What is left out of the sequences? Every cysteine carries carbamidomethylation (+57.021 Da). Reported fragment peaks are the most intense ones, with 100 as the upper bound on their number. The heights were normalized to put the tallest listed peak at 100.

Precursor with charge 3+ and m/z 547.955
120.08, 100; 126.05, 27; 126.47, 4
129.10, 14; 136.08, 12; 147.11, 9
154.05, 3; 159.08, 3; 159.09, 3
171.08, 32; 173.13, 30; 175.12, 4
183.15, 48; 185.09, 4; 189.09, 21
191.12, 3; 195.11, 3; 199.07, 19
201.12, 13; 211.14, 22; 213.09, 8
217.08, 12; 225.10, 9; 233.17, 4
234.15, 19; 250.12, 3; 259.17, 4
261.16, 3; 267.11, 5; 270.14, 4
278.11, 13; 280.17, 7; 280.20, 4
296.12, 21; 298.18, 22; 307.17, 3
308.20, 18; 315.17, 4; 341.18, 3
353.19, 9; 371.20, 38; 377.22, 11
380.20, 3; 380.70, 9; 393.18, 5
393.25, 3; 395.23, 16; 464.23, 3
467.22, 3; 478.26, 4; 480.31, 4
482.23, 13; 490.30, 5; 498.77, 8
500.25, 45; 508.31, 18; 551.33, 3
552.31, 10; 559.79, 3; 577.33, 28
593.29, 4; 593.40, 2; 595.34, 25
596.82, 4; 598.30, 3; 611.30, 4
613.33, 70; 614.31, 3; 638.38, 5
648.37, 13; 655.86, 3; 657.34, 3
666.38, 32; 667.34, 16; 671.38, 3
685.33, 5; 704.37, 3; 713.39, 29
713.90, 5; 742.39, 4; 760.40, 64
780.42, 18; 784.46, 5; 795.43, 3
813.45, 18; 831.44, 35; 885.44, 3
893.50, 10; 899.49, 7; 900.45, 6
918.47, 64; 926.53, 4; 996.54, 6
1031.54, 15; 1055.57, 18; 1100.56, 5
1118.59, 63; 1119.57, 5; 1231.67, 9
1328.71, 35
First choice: ESPPLSLSAFLEHSK
Match confidence: near certain, 99%
Calculated mass: 1640.8410 Da | Backbone bonds with an ion: 13 of 14 | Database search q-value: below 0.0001 | From protein: Histone transcription regulator 3 homolog (SMACR_01088, A0A8S8ZLT2) | Position in protein: 287-301 | Taxon: Sordaria macrospora
Peak labels: {"F immonium": 120.08, "y1-H2O": 129.10, "y1": 147.11, "SA internal": 159.08, "LS-CO internal": 173.13, "PL-CO internal": 183.15, "SP internal": 185.09, "a2": 189.09, "PP internal": 195.11, "b2-H2O": 199.07, "LS internal": 201.12, "PL internal": 211.14, "b2": 217.08, "HS internal": 225.10, "FL-CO internal": 233.17, "y2": 234.15, "FL internal": 261.16, "EH internal": 267.11, "PLS-H2O internal": 280.17, "b3-H2O": 296.12, "PLS internal": 298.18, "y5++": 307.17, "PPL internal": 308.20, "y3-H2O": 353.19, "y3": 371.20, "LEH internal": 380.20, "y6++": 380.70, "b4-H2O": 393.18, "SPPL internal": 395.23, "LEHS internal": 467.22, "y4-H2O": 482.23, "y4": 500.25, "PPLSL internal": 508.31, "y10++": 559.79, "b6-H2O": 593.29, "PPLSLS internal": 595.34, "b6": 611.30, "y5": 613.33, "y12-H2O++": 655.86, "y13++": 713.39, "y6-H2O": 742.39, "y6": 760.40, "y7": 831.44, "y8-H2O": 900.45, "y8": 918.47, "y10": 1118.59, "y11": 1231.67, "y12": 1328.71}

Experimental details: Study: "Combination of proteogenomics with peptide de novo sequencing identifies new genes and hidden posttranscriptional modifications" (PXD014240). The sample was obtained from Sordaria macrospora. The sample: strain: R19027 (wild type); genotype: wild type; genome: PRJNA391581; material: mycelium; time: 7 days; medium: BMM liquid medium; method: trypsin digestion, pH 8. Proteins were subjected to digestion with trypsin.